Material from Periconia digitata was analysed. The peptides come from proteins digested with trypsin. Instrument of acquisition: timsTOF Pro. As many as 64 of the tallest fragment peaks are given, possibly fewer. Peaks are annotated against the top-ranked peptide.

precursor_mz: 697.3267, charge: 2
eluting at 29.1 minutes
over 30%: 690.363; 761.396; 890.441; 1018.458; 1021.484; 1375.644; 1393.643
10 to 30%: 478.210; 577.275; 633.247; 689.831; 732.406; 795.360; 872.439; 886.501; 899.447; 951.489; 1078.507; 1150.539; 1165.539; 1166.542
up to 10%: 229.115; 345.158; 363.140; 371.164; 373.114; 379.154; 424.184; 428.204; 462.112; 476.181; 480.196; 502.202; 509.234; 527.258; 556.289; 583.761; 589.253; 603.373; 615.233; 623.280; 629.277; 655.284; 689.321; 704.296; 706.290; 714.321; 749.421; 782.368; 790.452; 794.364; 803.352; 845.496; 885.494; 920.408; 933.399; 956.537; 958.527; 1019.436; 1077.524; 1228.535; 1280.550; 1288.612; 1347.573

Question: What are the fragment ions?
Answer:
- y4, 478.210
- y5 +V, 577.275
- y6 +L, 690.363
- y7 +A, 761.396
- y8 +E, 890.441
- y9 +M, 1021.484
- y10 +G, 1078.507
- y11 +S, 1165.539
- y12 +D, 1280.550
- b2 +LD, 229.115
- b6, 633.247
- b7 +A, 704.296
- y8-H2O, 872.439
- b6-H2O, 615.233
- precursor, 1393.643
- y11 M+1, 1166.542

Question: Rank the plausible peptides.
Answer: LDSGMEALVDDTK
Posterior probability: 99%
Also possible: none

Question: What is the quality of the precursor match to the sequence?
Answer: -3.9 ppm, based on a calculated m/z of 697.3294.

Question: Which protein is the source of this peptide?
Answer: Autophagy-related protein 3 (PDIGIT_LOCUS10440, A0A9W4UKG3), residues 277 to 289.

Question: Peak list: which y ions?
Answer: y4, y5, y6, y7, y8, y9, y10, y11 and y12.

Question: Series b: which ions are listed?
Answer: b2, b6 and b7.